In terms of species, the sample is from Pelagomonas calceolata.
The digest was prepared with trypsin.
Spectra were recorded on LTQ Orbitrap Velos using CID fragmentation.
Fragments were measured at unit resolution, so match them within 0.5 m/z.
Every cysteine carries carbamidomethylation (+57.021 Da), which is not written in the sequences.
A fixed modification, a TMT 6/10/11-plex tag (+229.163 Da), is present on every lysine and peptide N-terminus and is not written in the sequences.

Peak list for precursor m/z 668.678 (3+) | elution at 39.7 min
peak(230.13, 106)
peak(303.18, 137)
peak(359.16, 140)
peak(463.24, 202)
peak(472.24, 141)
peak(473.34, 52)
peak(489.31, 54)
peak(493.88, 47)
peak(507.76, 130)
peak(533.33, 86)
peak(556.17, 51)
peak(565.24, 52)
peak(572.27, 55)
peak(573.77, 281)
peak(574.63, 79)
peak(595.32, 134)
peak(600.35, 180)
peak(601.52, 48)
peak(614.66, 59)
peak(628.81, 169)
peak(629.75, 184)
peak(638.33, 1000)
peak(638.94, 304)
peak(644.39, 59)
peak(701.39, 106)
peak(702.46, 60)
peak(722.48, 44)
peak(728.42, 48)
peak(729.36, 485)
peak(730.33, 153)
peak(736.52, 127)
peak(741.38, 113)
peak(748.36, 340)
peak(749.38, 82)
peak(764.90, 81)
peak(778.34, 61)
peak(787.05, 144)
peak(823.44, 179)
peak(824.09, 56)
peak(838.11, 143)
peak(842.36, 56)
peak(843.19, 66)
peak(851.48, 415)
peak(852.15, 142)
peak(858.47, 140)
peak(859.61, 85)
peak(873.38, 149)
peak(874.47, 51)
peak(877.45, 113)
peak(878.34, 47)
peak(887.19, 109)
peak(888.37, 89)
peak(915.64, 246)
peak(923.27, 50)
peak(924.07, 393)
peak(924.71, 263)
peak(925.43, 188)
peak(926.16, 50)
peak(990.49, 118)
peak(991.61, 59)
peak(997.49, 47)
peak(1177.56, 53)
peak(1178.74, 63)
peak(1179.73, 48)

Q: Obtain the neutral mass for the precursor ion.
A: 2003.012 Da, where the mass equals 3 times (m/z − 1.00728).

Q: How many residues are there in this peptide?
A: Peptide length = 15 residues.

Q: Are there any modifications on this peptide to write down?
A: Negative.

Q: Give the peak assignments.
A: 303.18 = y3, 533.33 = y5, 748.36 = y7, 877.45 = y8, 990.49 = y9, 573.77 = y10++, 638.33 = y11++, 823.44 = y14++, 359.16 = b1, 472.24 = b2, 600.35 = b3, 729.36 = b4, 858.47 = b5, 507.76 = b6++, 628.81 = b8++, 736.52 = b10++, 787.05 = b11++, 851.48 = b12++, 887.19 = b13++, 915.64 = b14++, 644.39 = y6-NH3, 997.49 = b6-NH3, 572.27 = a3, 701.39 = a4, 473.34 = b2 iso1, 601.52 = b3 iso1, 730.33 = b4 iso1, 749.38 = y7 iso1, 859.61 = b5 iso1, 878.34 = y8 iso1, 991.61 = y9 iso1

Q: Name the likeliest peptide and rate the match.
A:
1. ELQEERLESQTEAGR - 99%

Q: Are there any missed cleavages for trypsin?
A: The sequence shows 1: after R6.

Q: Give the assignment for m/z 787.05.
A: The ion at m/z 787.05 is b11++, corresponding to the first 11 residues (ELQEERLESQT), charge 2+.

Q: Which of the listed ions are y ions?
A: y3, y5, y7, y8, y9, y10, y11 and y14.

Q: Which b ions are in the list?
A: b1, b2, b3, b4, b5, b6, b8, b10, b11, b12, b13 and b14.